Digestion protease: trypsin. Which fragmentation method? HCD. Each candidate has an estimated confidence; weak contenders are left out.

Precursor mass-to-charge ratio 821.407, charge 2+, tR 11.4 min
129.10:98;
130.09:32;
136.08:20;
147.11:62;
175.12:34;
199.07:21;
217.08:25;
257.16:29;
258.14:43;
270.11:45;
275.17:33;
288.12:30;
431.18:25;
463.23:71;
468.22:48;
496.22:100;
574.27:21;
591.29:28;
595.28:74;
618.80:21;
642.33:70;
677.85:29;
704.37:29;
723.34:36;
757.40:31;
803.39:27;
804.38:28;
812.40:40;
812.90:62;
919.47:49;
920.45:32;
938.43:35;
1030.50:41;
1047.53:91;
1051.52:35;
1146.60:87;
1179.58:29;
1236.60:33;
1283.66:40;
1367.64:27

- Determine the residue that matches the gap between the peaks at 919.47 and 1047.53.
  For a gap of 128.06, the match is glutamine (Q), with residue mass 128.06.

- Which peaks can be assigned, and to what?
  147.11  y1
275.17  y2
463.23  y4
591.29  y5
704.37  y6
919.47  y8
1047.53  y9
1146.60  y10
1283.66  y11
642.33  y11^2+
677.85  y12^2+
217.08  b2
288.12  b3
496.22  b5
595.28  b6
723.34  b7
938.43  b9
1051.52  b10
1179.58  b11
1236.60  b12
618.80  b12^2+
1367.64  b13
129.10  y1-H2O
130.09  y1-NH3
257.16  y2-H2O
258.14  y2-NH3
574.27  y5-NH3
1030.50  y9-NH3
199.07  b2-H2O
270.11  b3-H2O
468.22  a5
812.40  prec-H2O^2+
812.90  prec-NH3^2+

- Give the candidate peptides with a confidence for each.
  DTAAHVQSQLQGMQK
How sure: near certain, 99%

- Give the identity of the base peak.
  You are looking at b5 at m/z 496.22, which corresponds to the first 5 residues (DTAAH), charge 1+.

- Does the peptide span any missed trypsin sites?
  Missed sites: 0.

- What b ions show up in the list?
  b2, b3, b5, b6, b7, b9, b10, b11, b12 and b13.